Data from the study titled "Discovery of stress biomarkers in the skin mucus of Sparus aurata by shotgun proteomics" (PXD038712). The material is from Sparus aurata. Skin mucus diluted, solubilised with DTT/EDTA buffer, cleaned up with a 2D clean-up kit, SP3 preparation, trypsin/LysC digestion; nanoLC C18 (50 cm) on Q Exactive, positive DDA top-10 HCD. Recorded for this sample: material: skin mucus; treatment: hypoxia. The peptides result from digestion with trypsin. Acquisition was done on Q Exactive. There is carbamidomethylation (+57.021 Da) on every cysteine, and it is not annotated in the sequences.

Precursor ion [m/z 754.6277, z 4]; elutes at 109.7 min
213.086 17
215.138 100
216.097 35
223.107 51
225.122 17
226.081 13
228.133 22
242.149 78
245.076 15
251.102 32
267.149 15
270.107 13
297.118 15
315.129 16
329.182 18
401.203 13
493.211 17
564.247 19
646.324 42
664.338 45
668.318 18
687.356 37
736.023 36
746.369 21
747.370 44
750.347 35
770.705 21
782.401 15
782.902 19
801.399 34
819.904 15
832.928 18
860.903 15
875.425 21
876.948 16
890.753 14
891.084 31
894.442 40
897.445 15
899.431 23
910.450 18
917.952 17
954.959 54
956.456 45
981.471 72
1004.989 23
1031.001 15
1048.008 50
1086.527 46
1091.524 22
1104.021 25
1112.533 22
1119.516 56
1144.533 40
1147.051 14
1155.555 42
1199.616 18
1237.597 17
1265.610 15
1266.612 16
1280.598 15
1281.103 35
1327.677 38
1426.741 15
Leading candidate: TIIQSYSQSVDETHVQIGEVHNEFVR, 99%
Chemical formula: C131H203N37O45 | Matched intensity: 37% | Backbone bonds with an ion: 14 of 25 | Protein: F-BAR domain only protein 2 (FCHO2, A0A671W295) | Taxon: Sparus aurata | Observed mass: 3014.482 Da | Residues whose order the peaks leave open: T1-I2, I3-Q4, S5-Y6, S7-Q8, S9-V10, G18-V20, N22-R26
Fragment ions: 664.338 y5, 801.399 y6, 401.203 y6^2, 1086.527 y9, 1199.616 y10, 1327.677 y11, 1426.741 y12, 782.401 y13^2, 832.928 y14^2, 897.445 y15^2, 954.959 y16^2, 1048.008 y18^2, 1155.555 y20^2, 770.705 y20^3, 1280.598 y22^2, 215.138 b2, 646.324 y5-H2O, 1147.051 y20-NH3^2, 329.182 int IQS, 782.902 y13^2 isotope, 1281.103 y22^2 isotope
Likely interfering peptide: RGWSLSPDGYYSFTSQQQR, charge 3, m/z 755.02; its peaks: 687.356 b6, 747.370 y6, 894.442 y7, 899.431 b8, 956.456 b9, 981.471 y8, 1119.516 b10, 1144.533 y9